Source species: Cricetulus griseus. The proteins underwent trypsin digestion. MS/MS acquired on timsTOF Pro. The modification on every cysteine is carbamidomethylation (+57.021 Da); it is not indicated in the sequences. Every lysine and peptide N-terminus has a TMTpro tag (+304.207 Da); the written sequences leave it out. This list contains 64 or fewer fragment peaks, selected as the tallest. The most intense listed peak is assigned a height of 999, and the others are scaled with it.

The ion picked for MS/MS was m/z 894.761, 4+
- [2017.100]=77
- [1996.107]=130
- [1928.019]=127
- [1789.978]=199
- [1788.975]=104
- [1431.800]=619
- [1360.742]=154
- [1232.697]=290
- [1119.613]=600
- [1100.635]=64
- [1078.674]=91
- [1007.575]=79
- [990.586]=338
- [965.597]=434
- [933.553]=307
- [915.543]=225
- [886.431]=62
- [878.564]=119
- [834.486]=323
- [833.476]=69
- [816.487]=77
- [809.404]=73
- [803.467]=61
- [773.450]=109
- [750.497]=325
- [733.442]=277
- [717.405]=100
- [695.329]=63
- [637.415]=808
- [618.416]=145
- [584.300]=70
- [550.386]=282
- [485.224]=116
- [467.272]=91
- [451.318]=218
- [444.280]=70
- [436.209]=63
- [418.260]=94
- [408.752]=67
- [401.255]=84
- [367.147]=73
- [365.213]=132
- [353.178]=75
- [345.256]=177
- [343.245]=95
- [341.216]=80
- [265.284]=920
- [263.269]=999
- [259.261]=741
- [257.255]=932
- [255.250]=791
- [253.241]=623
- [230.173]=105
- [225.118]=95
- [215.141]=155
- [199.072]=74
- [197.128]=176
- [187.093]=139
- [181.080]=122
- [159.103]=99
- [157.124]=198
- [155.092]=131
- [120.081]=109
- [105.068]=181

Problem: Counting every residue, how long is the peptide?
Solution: It has 27 residues.

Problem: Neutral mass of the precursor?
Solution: It is 3575.015 Da, since (m/z − 1.00728) × 4 gives that value.

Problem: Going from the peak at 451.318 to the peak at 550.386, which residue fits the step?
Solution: Gap 99.068: valine (V), residue mass 99.068.

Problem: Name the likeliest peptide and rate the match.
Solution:
* SILDTVGELQAIELNLNQNQISQISVK (confidence 0.99)

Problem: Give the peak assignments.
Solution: 637.415: y3, 1431.800: b11, 1119.613: b8, 965.597: y6, 990.586: b7, 750.497: y4, 834.486: b5, 933.553: b6, 1232.697: b9, 550.386: y2, 733.442: b4, 915.543: b6-18, 451.318: y1, 1789.978: y13, 1360.742: b10, 618.416: b3, 1996.107: b16-18, 878.564: y5, 1078.674: y7, 341.216: int(LNL), 1007.575: y15-18(2+), 816.487: b5-18

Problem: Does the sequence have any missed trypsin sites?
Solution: Missed sites: 0.